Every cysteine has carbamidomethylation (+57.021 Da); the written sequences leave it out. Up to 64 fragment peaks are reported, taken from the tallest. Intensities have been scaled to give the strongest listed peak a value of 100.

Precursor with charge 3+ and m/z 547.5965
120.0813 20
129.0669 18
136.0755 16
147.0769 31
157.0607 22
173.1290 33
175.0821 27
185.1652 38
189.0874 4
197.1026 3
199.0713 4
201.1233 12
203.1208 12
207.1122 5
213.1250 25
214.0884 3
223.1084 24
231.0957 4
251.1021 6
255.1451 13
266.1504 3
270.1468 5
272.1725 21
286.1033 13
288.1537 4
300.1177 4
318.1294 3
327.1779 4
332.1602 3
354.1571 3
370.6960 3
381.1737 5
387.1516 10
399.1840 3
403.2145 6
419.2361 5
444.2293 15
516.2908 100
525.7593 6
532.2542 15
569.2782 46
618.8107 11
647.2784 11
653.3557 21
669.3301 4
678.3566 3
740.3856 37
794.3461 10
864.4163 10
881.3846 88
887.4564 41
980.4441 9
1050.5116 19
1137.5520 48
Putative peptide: SSETVSYFSHPFPR
Assignment confidence: 0.99
Mods: none | Chemical formula: C75H105N19O23 | Monoisotopic mass: 1639.7631 Da | Precursor mass error: +2.8 ppm | Bond coverage: 10 of 13 | Residues whose order the peaks leave open: S1-E3, P13-R14
Marked peaks: 272.1725 [y2]; 419.2361 [y3]; 516.2908 [y4]; 653.3557 [y5]; 327.1779 [y5 2+]; 740.3856 [y6]; 370.6960 [y6 2+]; 887.4564 [y7]; 444.2293 [y7 2+]; 1050.5116 [y8]; 525.7593 [y8 2+]; 1137.5520 [y9]; 569.2782 [y9 2+]; 618.8107 [y10 2+]; 669.3301 [y11 2+]; 255.1451 [y2-NH3]; 157.0607 [b2-H2O]; 286.1033 [b3-H2O]; 387.1516 [b4-H2O]; 147.0769 [a2]; 173.1290 [internal TV-CO]; 201.1233 [internal TV]; 223.1084 [internal SY-CO]; 231.0957 [internal ET]; 251.1021 [internal SY]; 270.1468 [internal TVS-H2O]; 288.1537 [internal TVS]; 300.1177 [internal SET-H2O]; 318.1294 [internal SET]; 120.0813 [imm. F]; 136.0755 [imm. Y]

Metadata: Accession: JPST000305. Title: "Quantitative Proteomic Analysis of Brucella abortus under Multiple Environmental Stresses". Derived from Brucella abortus. The enzyme used for digestion was trypsin. Data were collected on Q Exactive.